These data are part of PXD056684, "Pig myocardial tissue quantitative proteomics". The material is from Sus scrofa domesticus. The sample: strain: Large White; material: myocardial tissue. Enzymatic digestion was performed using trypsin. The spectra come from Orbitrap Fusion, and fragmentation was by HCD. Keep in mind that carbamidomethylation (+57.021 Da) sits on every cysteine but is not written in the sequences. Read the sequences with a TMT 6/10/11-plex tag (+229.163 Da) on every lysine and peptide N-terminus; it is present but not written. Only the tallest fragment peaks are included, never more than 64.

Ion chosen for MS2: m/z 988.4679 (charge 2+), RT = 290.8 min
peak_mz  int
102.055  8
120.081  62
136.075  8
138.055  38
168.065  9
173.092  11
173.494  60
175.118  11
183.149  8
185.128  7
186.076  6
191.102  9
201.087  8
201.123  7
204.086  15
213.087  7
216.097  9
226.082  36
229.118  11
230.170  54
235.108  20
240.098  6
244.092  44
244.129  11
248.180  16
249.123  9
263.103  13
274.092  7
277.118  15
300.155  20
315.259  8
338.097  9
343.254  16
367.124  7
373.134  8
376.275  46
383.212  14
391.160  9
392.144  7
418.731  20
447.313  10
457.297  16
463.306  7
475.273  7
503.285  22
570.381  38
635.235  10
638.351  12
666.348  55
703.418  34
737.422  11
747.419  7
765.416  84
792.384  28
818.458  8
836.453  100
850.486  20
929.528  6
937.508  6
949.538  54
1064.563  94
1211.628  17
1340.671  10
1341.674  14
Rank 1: LCYVALDFENEMATA
Certainty: 0.99
Other possibilities: none
Mods: only the fixed ones
Mass error: -2.9 ppm
Share of listed intensity explained: 64%
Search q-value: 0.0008
Precursor neutral mass: 1974.921 Da
Peptide ends: one end was not made by the enzyme
Interpreted peaks:
imm(E) 102.055
imm(F) 120.081
imm(Y) 136.075
y_2-H2O 173.092
internal AL 185.128
y_2 191.102
internal LD-CO 201.123
internal EN-CO 216.097
internal EN-H2O 226.082
internal LD 229.118
whole tag 230.170
internal DF-CO 235.108
internal EN 244.092
y_3-H2O 244.129
internal FE-CO 249.123
internal DF 263.103
internal FE 277.118
internal ALD 300.155
a_1 315.259
b_1 343.254
internal ENE 373.134
internal FEN 391.160
internal DFE 392.144
b_2 503.285
a_3 638.351
b_3 666.348
a_4 737.422
b_4 765.416
b_5 836.453
b_6 949.538
b_7 1064.563
b_8 1211.628
b_9 1340.671
b_9 M+1 1341.674